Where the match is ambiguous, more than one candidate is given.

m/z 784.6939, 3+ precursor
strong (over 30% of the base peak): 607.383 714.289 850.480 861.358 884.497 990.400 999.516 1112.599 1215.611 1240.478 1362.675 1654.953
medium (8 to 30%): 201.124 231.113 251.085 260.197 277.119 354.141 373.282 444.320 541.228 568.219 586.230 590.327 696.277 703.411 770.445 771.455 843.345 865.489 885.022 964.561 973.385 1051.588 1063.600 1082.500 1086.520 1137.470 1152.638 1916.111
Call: ESHMTQFEFCLDNYYALLK (confidence 99%)
Elemental formula: C107H154N24O32S2 | Calculated monoisotopic mass: 2351.0602 Da | Mass error: -0.2 ppm | Matched intensity: 66% | Backbone bonds with an ion: 14 of 18 | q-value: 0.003 | Protein's organism: Saccharomyces cerevisiae | Stretches of unproven order: E1-H3, M4-T5, L18-K19
Peaks accounted for:
ion	m/z
internal FC	251.09
y2	260.20
internal FE	277.12
b3	354.14
y3	373.28
y4	444.32
b5-H2O	568.22
b5	586.23
y5	607.38
b6-H2O	696.28
b6	714.29
y6	770.45
b7-H2O	843.35
b7	861.36
y7	884.50
b8	990.40
y8	999.52
y9	1112.60
b9	1137.47
y10	1215.61
b10	1240.48
y11	1362.68

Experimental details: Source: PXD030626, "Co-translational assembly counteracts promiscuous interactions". This sample is of Saccharomyces cerevisiae origin. Sample details: material: affinity pull-down eluate. The proteins had been digested by trypsin. Acquisition instrument: Orbitrap Fusion Lumos. Charge deconvolution was applied to those fragments whose charge was readable.